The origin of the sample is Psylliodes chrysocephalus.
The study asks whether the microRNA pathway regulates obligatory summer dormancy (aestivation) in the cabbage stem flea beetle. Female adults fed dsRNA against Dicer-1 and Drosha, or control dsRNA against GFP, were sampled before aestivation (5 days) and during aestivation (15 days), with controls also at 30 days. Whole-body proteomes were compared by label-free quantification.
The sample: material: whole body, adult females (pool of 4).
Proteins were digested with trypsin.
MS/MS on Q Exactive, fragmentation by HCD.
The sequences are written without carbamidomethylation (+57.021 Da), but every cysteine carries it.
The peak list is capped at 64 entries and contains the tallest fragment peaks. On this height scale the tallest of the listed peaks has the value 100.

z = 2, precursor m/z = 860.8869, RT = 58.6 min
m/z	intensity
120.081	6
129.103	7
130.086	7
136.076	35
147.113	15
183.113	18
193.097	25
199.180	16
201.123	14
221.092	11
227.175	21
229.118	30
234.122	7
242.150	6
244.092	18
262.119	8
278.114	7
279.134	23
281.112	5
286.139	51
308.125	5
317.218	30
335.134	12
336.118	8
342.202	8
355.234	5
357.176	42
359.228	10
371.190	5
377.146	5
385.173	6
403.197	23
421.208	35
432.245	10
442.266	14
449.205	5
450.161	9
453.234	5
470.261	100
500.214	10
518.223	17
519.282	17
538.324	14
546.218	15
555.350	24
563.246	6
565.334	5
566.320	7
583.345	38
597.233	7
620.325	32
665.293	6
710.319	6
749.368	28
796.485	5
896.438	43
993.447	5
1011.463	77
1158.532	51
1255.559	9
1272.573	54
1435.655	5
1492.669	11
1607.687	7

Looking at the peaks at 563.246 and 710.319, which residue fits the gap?
Gap: 147.073 | Match: phenylalanine (F) | Residue mass: 147.068

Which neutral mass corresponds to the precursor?
1719.759 Da, calculated as (m/z − 1.00728) × 2.

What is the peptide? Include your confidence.
#1 LDGYNFDFETSN(+0.98)GIK - 0.99

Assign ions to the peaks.
- F immonium, 120.081
- y1-H2O, 129.103
- y1-NH3, 130.086
- Y immonium, 136.076
- y1, 147.113
- int GY-CO, 193.097
- a2, 201.123
- int GY, 221.092
- b2, 229.118
- int NF-CO, 234.122
- int NF, 262.119
- int YN, 278.114
- b3, 286.139
- y3, 317.218
- int GYN, 335.134
- int DGY, 336.118
- int NFD, 377.146
- a4, 421.208
- y4, 432.245
- b4, 449.205
- int DGYN, 450.161
- y5, 519.282
- b5-NH3, 546.218
- b5, 563.246
- y6, 620.325
- b6, 710.319
- y7, 749.368
- y8, 896.438
- y9-H2O, 993.447
- y9, 1011.463
- y10, 1158.532
- y11-NH3, 1255.559
- y11, 1272.573
- y13, 1492.669
- y14, 1607.687

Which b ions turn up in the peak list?
b2, b3, b4, b5 and b6.